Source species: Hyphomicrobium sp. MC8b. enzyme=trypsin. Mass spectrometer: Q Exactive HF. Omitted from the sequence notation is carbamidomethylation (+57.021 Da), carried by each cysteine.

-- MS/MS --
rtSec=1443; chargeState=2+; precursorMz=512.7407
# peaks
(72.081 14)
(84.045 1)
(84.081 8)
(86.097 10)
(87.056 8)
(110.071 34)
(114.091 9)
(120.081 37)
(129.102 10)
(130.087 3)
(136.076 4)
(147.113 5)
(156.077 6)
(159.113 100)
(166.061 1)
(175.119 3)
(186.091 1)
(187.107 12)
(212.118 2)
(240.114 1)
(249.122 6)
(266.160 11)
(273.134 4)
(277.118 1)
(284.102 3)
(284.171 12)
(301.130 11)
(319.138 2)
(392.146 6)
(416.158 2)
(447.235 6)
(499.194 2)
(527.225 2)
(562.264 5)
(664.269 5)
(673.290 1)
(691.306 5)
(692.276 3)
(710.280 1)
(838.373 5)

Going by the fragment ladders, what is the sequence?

The precursor, m/z 512.7407 with charge state 2+, has neutral mass 1023.467 Da.

The y series goes from the C-terminus, and its starting value is water plus a proton (19.018):
y1 147.113: +128.095 = K
y2 284.171: +137.058 = H
y3 447.235: +163.064 = Y
y4 562.264: +115.029 = D
y5 691.306: +129.042 = E
y6 838.373: +147.067 = F
Remainder from the last y ion to MH+: 186.10 = a mass that would fit S + V

Putting the steps together: [gap 186.10]FEDYHK. This is not a full sequence.

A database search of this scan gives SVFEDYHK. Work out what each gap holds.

The gap of 186.10 is SV, calculated 186.100.
Whole peptide: calculated 1023.466 Da, measured 1023.467.

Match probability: 0.99
Peaks accounted for:
72.08 → imm. V
84.05 → imm. E-H2O
84.08 → imm. K-NH3
110.07 → imm. H
120.08 → imm. F
129.10 → y1-H2O
130.09 → y1-NH3
136.08 → imm. Y
147.11 → y1
159.11 → a2
187.11 → b2
249.12 → int(FE-CO)
266.16 → y2-H2O
273.13 → int(YH-CO)
277.12 → int(FE)
284.17 → y2
301.13 → int(YH)
392.15 → int(FED)
416.16 → int(DYH)
447.24 → y3
562.26 → y4
673.29 → y5-H2O
691.31 → y5
838.37 → y6